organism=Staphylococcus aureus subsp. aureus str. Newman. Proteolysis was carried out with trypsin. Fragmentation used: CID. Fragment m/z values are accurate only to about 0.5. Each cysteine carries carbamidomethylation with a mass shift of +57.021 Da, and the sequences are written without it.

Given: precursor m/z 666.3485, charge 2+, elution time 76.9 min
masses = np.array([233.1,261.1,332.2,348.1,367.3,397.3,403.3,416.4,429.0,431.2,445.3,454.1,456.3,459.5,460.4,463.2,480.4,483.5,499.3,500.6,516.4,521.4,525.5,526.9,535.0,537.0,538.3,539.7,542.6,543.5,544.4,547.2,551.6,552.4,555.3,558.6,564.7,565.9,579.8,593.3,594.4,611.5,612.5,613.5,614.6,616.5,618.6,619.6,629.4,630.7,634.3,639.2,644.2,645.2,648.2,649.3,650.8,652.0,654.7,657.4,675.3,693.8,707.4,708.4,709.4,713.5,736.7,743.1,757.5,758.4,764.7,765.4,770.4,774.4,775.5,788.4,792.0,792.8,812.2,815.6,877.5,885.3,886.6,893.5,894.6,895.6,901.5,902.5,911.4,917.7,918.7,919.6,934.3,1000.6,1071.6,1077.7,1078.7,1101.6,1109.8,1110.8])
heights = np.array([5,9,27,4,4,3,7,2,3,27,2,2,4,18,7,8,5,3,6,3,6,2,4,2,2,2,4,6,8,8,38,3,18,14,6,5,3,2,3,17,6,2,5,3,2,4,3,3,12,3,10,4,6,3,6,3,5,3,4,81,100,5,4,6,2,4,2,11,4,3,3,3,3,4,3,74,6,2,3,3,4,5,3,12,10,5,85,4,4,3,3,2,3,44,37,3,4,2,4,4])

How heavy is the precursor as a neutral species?
1330.682 Da, calculated as (m/z − 1.00728) × 2.

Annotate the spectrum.
348.1 -> y4, 463.2 -> y5, 675.3 -> y7, 788.4 -> y8, 901.5 -> y9, 1000.6 -> y10, 1071.6 -> y11, 261.1 -> b2, 332.2 -> b3, 431.2 -> b4, 544.4 -> b5, 770.4 -> y8-H2O, 233.1 -> a2, 403.3 -> a4, 516.4 -> a5, 629.4 -> a6, 657.4 -> prec-H2O++, 902.5 -> y9 M+1

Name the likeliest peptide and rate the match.
M[+15.9949]IAVLIPDDGSGK (0.99)

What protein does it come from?
Peptide deformylase (def, P68826), residues 72 to 84 (other genes whose proteins hold it: 3).

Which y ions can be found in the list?
y4, y5, y7, y8, y9, y10 and y11.

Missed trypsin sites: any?
No site was missed.